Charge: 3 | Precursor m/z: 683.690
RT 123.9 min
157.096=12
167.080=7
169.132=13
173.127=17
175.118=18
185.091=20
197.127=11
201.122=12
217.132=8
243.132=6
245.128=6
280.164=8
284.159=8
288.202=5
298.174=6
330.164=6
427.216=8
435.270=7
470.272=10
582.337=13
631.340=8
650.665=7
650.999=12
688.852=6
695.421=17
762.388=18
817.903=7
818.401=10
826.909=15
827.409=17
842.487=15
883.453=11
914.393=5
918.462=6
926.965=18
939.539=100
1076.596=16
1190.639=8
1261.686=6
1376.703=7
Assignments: 175.118 (y1 +R) | 288.202 (y2 +I) | 435.270 (y3 +F) | 582.337 (y4 +F) | 695.421 (y5 +L) | 842.487 (y6 +F) | 939.539 (y7 +P) | 470.272 (y7 2+) | 1076.596 (y8 +H) | 1190.639 (y9 +N) | 1261.686 (y10 +A) | 631.340 (y10 2+) | 1376.703 (y11 +N[+0.9840]) | 688.852 (y11 2+) | 762.388 (y12 2+ +F) | 826.909 (y13 2+ +E) | 883.453 (y14 2+ +I) | 926.965 (y15 2+ +S) | 650.665 (y16 3+ +P) | 197.127 (b2 +VP) | 284.159 (b3 +S) | 817.903 (y13-H2O 2+) | 818.401 (y13-NH3 2+) | 918.462 (y15-NH3 2+) | 169.132 (a2) | 157.096 (internal-PS-CO) | 167.080 (internal-PS-H2O) | 173.127 (internal-SI-CO) | 185.091 (internal-PS) | 201.122 (internal-SI) | 217.132 (internal-PF-CO) | 243.132 (internal-IE) | 245.128 (internal-PF) | 280.164 (internal-PSI-H2O) | 298.174 (internal-PSI) | 330.164 (internal-SIE) | 427.216 (internal-PSIE) | 650.999 (y16 3+ 13C) | 827.409 (y13 2+ 13C)
Match: VPSIEFN[+0.9840]ANHPFLFFIR
Estimated confidence: high
Modified residues: deamidation on N7 | Intensity explained: 99% | Cleavages seen: 16 of 16 | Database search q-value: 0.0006 | Source protein: Serpin B10 (SERPINB10, P48595) | Observed mass: 2048.048 Da | Order not fixed by the main ion series: none

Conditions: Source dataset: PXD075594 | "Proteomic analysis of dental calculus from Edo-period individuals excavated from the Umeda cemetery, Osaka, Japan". The material is from Homo sapiens. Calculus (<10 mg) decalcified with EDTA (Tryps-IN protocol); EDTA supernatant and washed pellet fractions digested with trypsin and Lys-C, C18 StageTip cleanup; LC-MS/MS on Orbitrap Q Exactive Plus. Conditions of this sample: material: dental calculus (archaeological). The proteins were cleaved with trypsin. Acquisition: HCD on Q Exactive Plus.